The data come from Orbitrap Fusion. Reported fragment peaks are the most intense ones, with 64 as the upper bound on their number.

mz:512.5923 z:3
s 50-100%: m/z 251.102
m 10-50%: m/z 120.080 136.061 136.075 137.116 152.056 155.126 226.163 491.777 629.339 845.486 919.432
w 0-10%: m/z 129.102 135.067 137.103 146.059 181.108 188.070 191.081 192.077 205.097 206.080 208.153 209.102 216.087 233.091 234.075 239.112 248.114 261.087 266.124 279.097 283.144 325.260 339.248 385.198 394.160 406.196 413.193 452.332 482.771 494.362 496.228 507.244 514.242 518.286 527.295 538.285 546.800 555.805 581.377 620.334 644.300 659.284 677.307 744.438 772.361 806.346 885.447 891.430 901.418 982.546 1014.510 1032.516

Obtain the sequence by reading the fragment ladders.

The 3+ precursor at m/z 512.5923 corresponds to a neutral mass of 1534.755 Da.

y series, read from the C-terminus, starting from water plus a proton (19.018):
y1 155.126: +136.108 = K(+8.01)
y2 226.163: +71.037 = A
y3 339.248: +113.085 = L/I
y4 452.332: +113.084 = L/I
y5 581.377: +129.045 = E
y6 744.438: +163.061 = Y
y7 845.486: +101.048 = T
y8 982.546: +137.060 = H
MH+ exceeds the last y ion by 553.22, corresponding to a gap of unknown composition

Sequence with mass gaps: (553.22 Da)HTYELLAK(+8). Any L could be I.

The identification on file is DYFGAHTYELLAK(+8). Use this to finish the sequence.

DYFGA weighs 553.217, for the gap of 553.22.
The whole peptide comes to 1534.755 Da, against 1534.755 measured.

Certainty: near certain, 99%
Peak identities:
imm. F: 120.080
imm. Y: 136.075
y1-H2O: 137.116
y1: 155.126
internal-AH-CO: 181.108
internal-FG: 205.097
y2-H2O: 208.153
internal-AH: 209.102
y2: 226.163
internal-HT: 239.112
a2: 251.102
b2-H2O: 261.087
internal-GAH: 266.124
b2: 279.097
y3: 339.248
internal-TYE: 394.160
internal-YEL: 406.196
internal-FGAH: 413.193
y4: 452.332
y8-H2O++: 482.771
y8++: 491.777
internal-TYEL: 507.244
y9-H2O++: 518.286
y9++: 527.295
y10-H2O++: 546.800
y10++: 555.805
y5: 581.377
y11-H2O++: 620.334
y11++: 629.339
y6: 744.438
y7: 845.486
y8: 982.546